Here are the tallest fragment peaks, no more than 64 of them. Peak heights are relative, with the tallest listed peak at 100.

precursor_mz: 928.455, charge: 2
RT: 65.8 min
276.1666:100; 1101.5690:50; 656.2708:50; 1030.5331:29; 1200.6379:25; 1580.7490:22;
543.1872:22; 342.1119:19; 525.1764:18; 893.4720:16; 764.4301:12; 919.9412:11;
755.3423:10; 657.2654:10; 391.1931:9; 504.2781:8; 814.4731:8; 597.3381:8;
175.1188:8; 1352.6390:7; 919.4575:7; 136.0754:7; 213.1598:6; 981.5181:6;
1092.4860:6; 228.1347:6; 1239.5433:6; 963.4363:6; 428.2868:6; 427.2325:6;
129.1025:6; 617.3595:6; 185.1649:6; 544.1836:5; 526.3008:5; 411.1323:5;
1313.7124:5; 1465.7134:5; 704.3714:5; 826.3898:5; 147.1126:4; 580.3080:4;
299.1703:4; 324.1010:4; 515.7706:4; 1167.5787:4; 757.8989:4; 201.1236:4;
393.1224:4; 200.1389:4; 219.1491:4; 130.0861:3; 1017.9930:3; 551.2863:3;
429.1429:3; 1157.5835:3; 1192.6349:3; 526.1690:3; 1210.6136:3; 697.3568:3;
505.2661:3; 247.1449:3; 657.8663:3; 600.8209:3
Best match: C[Pyro-carbamidomethyl]PTSNLVAHEFIIDTR (more likely than not)
Identified fragments: y1 at 175.1188; internal-LV-CO at 185.1649; internal-NL-CO at 200.1389; internal-LV at 213.1598; internal-NL at 228.1347; y2 at 276.1666; b3-H2O at 324.1010; b3 at 342.1119; y3 at 391.1931; b4-H2O at 411.1323; b4 at 429.1429; y4 at 504.2781; y8^2+ at 515.7706; b5-H2O at 525.1764; b5 at 543.1872; y9^2+ at 551.2863; y10^2+ at 600.8209; y5 at 617.3595; b6 at 656.2708; b7 at 755.3423; y13^2+ at 757.8989; y6 at 764.4301; y7 at 893.4720; precursor-H2O^2+ at 919.4575; precursor-NH3^2+ at 919.9412; b9 at 963.4363; y8 at 1030.5331; b10 at 1092.4860; y9 at 1101.5690; y10 at 1200.6379; b11 at 1239.5433; y11 at 1313.7124; b12 at 1352.6390; b13 at 1465.7134; b14 at 1580.7490

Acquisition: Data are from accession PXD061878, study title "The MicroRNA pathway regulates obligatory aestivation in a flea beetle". Organism: Psylliodes chrysocephalus. Sample details: material: whole body, adult females (pool of 4). The peptides result from digestion with trypsin. Tandem mass spectra were obtained on Q Exactive by means of HCD fragmentation.